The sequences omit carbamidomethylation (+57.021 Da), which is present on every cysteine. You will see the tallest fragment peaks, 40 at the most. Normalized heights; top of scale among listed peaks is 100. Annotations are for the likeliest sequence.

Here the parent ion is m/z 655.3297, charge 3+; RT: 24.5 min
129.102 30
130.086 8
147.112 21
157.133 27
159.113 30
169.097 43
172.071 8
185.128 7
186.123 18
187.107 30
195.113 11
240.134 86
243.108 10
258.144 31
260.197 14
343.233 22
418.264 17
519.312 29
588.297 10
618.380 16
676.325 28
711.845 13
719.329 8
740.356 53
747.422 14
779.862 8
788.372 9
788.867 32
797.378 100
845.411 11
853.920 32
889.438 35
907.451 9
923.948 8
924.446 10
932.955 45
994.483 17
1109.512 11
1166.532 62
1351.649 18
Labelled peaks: y1 147.112 | y2 260.197 | y4 418.264 | y5 519.312 | y6 618.380 | y7 747.422 | y8 907.451 | y9 994.483 | y10 1109.512 | y11 1166.532 | y13 1351.649 | y13++ 676.325 | y14++ 711.845 | y15++ 740.356 | y16++ 797.378 | y17++ 853.920 | y18++ 889.438 | y19++ 932.955 | b2 187.107 | b3 258.144 | y1-H2O 129.102 | y1-NH3 130.086 | y3-H2O 343.233 | y16-H2O++ 788.372 | y16-NH3++ 788.867 | y17-NH3++ 845.411 | y19-H2O++ 923.948 | y19-NH3++ 924.446 | b2-H2O 169.097 | b3-H2O 240.134 | a2 159.113 | internal AI-CO 157.133 | internal NG 172.071 | internal AI 185.128 | internal GK 186.123 | internal NGA 243.108
Top hit: VSAINGAGKGDSCEVTGTIK, 0.99
Modified residues: only the fixed ones | Elemental formula: C80H138N24O31S | Share of listed intensity explained: 96% | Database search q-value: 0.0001 | Source protein: Titin (TTN, Q8WZ42) | Organism: Homo sapiens

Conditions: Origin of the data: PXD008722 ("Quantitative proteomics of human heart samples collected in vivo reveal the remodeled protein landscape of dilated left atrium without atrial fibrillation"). The sample derives from Homo sapiens. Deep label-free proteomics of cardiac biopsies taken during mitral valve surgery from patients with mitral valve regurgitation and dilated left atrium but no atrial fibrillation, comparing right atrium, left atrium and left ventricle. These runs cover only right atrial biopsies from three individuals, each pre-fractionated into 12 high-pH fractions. Sample details: material: right atrium biopsy; clinical group: mitral valve regurgitation; fraction: 2. The sample was digested using trypsin. Instrument and fragmentation method: Q Exactive, HCD.